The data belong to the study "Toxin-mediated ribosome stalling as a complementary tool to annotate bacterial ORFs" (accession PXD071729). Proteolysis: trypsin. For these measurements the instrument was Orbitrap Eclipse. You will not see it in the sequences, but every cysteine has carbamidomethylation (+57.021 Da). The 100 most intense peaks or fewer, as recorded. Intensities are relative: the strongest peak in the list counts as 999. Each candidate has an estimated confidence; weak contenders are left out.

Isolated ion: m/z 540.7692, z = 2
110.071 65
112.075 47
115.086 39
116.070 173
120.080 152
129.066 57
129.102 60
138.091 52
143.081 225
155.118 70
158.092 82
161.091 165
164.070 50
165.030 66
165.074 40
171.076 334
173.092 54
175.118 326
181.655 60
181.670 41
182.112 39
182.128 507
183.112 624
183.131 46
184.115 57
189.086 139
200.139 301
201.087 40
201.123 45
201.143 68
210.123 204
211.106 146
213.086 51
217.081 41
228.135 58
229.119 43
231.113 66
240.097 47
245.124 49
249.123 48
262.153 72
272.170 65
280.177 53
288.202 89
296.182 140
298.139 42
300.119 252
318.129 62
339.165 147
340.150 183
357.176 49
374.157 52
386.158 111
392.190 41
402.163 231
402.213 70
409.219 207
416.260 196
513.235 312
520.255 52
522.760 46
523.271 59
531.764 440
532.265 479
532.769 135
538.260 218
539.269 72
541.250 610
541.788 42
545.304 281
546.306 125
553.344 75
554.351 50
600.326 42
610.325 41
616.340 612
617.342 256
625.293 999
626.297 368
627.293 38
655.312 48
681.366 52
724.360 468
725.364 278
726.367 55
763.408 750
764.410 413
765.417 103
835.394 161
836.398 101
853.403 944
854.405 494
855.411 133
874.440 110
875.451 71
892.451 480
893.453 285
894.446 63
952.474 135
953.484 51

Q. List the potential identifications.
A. QVEVSEFSR, probability 0.99

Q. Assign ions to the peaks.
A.
y5	625.293
y7	853.403
y7 13C	854.405
p-H2O++ 13C	532.265
y6	724.360
p-H2O++	531.764
y5 13C	626.297
y1	175.118
a2	200.139
y6 13C	725.364
y4	538.260
y3	409.219
b2-H2O	210.123
b3-NH3	340.150
y7-H2O	835.394
imm F	120.080
b3-H2O	339.165
b2-NH3	211.106
internal-SE-CO	189.086
p-H2O++ 13C2	532.769
y8	952.474
y7 13C2	855.411
y7-H2O 13C	836.398
y1-NH3	158.092
y2	262.153
y4 13C	539.269
a2 13C	201.143
b2	228.135
y6 13C2	726.367
y4-H2O	520.255
y8 13C	953.484
b3	357.176
y2-NH3	245.124
internal-VE-CO	201.123
internal-VE	229.119
internal-SE	217.081
y3-NH3	392.190

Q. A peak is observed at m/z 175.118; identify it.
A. The signal at m/z 175.118 is annotated y1: the last residue (R), charge 1+.

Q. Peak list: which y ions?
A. y1, y2, y3, y4, y5, y6, y7 and y8.